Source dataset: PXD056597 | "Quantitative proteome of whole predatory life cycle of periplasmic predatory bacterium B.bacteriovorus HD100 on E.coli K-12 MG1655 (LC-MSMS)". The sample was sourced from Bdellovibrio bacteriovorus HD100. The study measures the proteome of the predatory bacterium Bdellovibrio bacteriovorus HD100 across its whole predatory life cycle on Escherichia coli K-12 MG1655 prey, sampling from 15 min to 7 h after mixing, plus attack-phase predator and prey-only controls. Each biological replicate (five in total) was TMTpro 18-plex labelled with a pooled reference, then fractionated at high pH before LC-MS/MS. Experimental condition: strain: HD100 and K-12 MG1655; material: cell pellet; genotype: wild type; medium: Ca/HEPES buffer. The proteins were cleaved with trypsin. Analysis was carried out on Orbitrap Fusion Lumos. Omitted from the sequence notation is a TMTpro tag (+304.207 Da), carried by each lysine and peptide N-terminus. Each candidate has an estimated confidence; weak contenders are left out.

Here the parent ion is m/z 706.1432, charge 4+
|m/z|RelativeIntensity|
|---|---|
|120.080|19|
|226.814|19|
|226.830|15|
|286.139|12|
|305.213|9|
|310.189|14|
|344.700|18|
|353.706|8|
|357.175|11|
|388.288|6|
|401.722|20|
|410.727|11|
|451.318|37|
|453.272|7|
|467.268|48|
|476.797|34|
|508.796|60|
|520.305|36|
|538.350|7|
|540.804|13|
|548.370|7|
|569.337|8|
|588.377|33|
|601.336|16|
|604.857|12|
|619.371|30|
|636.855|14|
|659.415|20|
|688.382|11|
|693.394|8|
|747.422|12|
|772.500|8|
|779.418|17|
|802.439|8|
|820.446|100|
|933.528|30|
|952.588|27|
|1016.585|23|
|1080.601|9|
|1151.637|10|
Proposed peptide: TNVSNIFAIGDIAGQPM(+15.99)LAHK
Probability correct: 99%
Modifications: oxidation on M17; Calculated monoisotopic mass: 2820.5453 Da; Error: -0.6 ppm; Explained intensity: 75%; Taxon: Bdellovibrio bacteriovorus; Precursor neutral mass: 2820.544 Da; Residues the ladder does not order: T1-N2, S4-N5, G10-D11, G14-Q15, P16-M17
Explained peaks: 120.08 = imm(F), 286.14 = internal IGD, 305.21 = whole tag, 357.18 = internal AIGD, 451.32 = y1, 476.80 = y6-CH4SO^2, 508.80 = y6^2, 520.31 = b2, 569.34 = y8-CH4SO^2, 588.38 = y2, 601.34 = y8^2, 604.86 = y9-CH4SO^2, 619.37 = b3, 636.86 = y9^2, 659.42 = y3, 693.39 = y10^2, 747.42 = y12-CH4SO^2, 772.50 = y4, 779.42 = y12^2, 802.44 = b5-H2O, 820.45 = b5, 933.53 = b6, 952.59 = y6-CH4SO, 1016.59 = y6, 1080.60 = b7, 1151.64 = b8